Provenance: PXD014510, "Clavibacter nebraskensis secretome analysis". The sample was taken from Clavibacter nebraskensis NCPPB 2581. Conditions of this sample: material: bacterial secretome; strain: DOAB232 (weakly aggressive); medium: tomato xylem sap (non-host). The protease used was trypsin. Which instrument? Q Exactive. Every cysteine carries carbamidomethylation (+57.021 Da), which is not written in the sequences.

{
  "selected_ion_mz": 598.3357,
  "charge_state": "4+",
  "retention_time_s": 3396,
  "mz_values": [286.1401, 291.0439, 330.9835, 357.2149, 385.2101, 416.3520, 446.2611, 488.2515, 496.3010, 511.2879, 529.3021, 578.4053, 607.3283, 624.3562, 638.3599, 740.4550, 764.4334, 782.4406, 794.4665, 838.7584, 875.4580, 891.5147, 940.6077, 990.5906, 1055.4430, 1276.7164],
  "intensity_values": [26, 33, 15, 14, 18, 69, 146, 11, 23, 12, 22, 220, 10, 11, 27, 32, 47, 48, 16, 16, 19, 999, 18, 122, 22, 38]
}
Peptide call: LQTSVPGVYAVGDIVPGLQLAHR
Confidence: 90%
Lower-ranked matches: none found
Mods: none; Elemental formula: C108H176N30O31; Theoretical neutral mass: 2389.3118 Da; Mass error: +0.8 ppm; Explained intensity: 76%; Bonds covered: 8 of 22; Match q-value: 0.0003; Protein match: Dihydrolipoyl dehydrogenase (lpdB, A0AAI8ZII5); Residues: 290-312; Species: Clavibacter nebraskensis; Observed mass: 2389.314 Da
Fragment annotation: 286.1401 = GDI internal | 385.2101 = TSVP internal | 446.2611 = y8(2+) | 488.2515 = PGVYA internal | 496.3010 = y4 | 511.2879 = b5-H2O | 529.3021 = b5 | 607.3283 = y5-NH3 | 624.3562 = y5 | 638.3599 = y12(2+) | 764.4334 = b8-H2O | 782.4406 = b8 | 794.4665 = y7 | 891.5147 = y8 | 990.5906 = y9